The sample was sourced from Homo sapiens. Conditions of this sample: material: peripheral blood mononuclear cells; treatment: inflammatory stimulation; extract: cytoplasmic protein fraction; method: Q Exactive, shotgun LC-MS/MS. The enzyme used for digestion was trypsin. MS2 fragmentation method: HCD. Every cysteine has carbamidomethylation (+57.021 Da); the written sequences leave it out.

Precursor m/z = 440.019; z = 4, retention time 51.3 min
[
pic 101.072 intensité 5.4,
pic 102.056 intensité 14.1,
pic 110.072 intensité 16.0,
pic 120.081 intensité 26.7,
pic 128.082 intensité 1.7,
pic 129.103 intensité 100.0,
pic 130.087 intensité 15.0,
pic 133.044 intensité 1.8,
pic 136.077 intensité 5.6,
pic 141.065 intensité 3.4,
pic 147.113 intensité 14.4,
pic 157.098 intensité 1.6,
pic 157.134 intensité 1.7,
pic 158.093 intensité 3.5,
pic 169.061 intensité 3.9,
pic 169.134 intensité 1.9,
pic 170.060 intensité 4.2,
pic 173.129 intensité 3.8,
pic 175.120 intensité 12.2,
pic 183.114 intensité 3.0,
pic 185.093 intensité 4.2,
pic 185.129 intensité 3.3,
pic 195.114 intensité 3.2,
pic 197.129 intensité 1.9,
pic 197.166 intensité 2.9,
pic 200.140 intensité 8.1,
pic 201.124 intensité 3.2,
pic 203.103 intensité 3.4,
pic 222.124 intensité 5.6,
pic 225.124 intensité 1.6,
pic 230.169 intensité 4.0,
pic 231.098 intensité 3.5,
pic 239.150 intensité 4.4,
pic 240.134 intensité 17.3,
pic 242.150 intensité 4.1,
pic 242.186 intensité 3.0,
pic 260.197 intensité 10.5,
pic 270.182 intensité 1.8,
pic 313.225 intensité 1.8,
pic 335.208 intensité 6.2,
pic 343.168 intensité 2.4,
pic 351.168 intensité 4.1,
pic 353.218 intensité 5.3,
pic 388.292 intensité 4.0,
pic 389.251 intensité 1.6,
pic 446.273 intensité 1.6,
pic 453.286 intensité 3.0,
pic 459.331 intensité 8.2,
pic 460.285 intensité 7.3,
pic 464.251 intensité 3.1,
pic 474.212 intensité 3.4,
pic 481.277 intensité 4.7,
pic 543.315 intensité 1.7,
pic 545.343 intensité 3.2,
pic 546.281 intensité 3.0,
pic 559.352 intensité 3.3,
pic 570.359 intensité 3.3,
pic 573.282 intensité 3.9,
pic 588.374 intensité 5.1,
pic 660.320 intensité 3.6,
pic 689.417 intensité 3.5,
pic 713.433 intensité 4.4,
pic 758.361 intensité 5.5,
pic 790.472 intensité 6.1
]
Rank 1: QKLQLEKVTTEAKLK
Certainty: confident, 99%
Formula: C78H141N21O24 | Monoisotopic mass: 1756.0458 Da | Backbone bonds with an ion: 7 of 14 | Organism: Homo sapiens | Precursor neutral mass: 1756.047 Da | Order not fixed by the main ion series: Q1-V8
Peak identities: 129.103 y1-H2O | 120.081 b2-H2O++ | 240.134 b2-NH3 | 130.087 y1-NH3 | 147.113 y1 | 102.056 Imm-E | 260.197 y2 | 459.331 y4 | 790.472 y7 | 101.072 a1 | 353.218 b3-NH3 | 588.374 y5 | 481.277 b4-NH3 | 239.150 b2-H2O | 230.169 y4++ | 388.292 y3 | 689.417 y6 | 570.359 y5-H2O | 242.186 y2-H2O | 313.225 int(AKL)